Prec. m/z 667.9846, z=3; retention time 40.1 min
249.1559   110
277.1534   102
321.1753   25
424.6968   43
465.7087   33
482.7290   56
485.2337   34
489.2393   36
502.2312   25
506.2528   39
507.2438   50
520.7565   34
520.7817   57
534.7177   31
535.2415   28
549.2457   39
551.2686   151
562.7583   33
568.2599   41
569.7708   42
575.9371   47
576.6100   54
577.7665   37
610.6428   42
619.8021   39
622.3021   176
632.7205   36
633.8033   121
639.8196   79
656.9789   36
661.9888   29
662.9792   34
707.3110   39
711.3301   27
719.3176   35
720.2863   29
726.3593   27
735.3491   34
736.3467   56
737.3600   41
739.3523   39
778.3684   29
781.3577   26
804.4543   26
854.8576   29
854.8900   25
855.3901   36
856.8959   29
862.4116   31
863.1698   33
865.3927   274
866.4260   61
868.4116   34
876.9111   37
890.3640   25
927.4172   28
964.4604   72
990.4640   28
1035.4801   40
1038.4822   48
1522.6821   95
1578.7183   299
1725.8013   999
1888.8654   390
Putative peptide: LYFGEDKNAVENATESSK 50%; IYFGEDKNAVENATESSK 50%
Neutral mass: 2000.932 Da
Fragment matches for the first candidate:
| m/z | ion |
|---|---|
| 249.1559 | a2 |
| 277.1534 | b2 |
| 321.1753 | y3 |
| 482.7290 | y9++ |
| 551.2686 | y5 |
| 575.9371 | y16+++ |
| 622.3021 | y6 |
| 633.8033 | b11++ |
| 661.9888 | prec-H2O+++ |
| 707.3110 | b6-H2O |
| 719.3176 | y7-NH3 |
| 736.3467 | y7 |
| 781.3577 | y15-NH3++ |
| 854.8900 | y16-NH3++ |
| 855.3901 | y16-NH3++ isotope |
| 865.3927 | y8 |
| 964.4604 | y9 |
| 1035.4801 | y10 |
| 1038.4822 | b9 |
| 1578.7183 | y15 |
| 1725.8013 | y16 |
| 1888.8654 | y17 |

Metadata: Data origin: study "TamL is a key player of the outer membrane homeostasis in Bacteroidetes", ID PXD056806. In terms of species, the sample is from Flavobacterium johnsoniae. The protease used was trypsin. The instrument in this experiment was timsTOF Pro.